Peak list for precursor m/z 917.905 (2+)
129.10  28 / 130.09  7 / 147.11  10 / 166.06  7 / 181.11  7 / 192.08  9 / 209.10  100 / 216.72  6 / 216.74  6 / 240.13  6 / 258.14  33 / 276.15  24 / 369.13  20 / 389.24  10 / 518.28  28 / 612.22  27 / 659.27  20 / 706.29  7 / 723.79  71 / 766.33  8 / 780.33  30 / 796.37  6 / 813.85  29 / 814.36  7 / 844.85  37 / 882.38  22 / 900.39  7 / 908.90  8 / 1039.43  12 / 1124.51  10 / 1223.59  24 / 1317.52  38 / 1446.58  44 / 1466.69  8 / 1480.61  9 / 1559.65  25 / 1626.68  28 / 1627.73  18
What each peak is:
y1 +K	147.11
y2 +E	276.15
y3 +I	389.24
y4 +E	518.28
y6 +YD	796.37
y9 +GRD	1124.51
y10 +V	1223.59
y12 +QD	1466.69
y13 +C[Carbamidomethyl]	1626.68
y13^2	813.85
y14^2 +H	882.38
b2 +AH	209.10
b3 +C[Carbamidomethyl]	369.13
b5 +QD	612.22
b9	1039.43
b11 +YD	1317.52
b11^2	659.27
b12 +E	1446.58
b12^2	723.79
b13 +I	1559.65
b13^2	780.33
b14^2 +E	844.85
y1-18	129.10
y1-17	130.09
y2-18	258.14
a2	181.11
precursor-18^2	908.90
Assignment: AHC[Carbamidomethyl]QDVGRDYDEIEK [secure]
PTMs: carbamidomethylation on C3
Elemental formula: C75H115N23O29S
Calculated mass: 1833.7952 Da
Intensity explained: 89%
Bond coverage: 10 of 14
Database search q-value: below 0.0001
Source protein: Monooxygenase (FRAAL3435, Q0RK79)
Residues: 216-230
Order taken from the database: Q4-D5, G7-D9, Y10-D11

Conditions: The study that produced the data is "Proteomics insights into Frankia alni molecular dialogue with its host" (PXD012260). Material from Frankia alni ACN14a was analysed. Recorded for this sample: strain: ACN14a. Digest: trypsin. The mass spectrometer was Q Exactive.